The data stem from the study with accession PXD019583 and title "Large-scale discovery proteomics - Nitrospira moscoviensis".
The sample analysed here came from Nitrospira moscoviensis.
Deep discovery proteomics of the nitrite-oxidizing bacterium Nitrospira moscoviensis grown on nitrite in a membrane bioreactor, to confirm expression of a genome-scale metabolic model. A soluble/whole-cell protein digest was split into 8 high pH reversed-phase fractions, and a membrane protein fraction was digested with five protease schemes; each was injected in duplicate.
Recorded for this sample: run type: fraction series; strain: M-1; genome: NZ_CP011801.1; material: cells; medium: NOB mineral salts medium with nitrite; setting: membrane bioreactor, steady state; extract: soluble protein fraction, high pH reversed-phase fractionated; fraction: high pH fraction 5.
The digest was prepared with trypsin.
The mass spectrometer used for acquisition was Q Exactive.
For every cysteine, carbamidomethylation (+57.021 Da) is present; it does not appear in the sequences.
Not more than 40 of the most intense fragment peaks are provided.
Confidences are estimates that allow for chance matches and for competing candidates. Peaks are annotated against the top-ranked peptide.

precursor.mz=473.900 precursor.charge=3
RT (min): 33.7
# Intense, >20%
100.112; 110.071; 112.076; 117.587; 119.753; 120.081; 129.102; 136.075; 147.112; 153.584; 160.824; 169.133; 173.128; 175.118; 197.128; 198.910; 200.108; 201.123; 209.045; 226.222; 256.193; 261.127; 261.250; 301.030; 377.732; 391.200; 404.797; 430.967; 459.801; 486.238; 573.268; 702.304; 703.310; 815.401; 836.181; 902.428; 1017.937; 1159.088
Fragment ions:
- imm. H, 110.071
- y1, 175.118
- y3 2+, 200.108
- y4, 486.238
- y5, 573.268
- y6, 702.304
- y7, 815.401
- y8, 902.428
Sequence: GSLM(ox)LSLESSHSR - 99%
PTMs: oxidation on M4 | Theoretical neutral mass: 1418.6824 Da | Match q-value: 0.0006 | Protein's organism: Nitrospira moscoviensis | Measured neutral mass: 1418.678 Da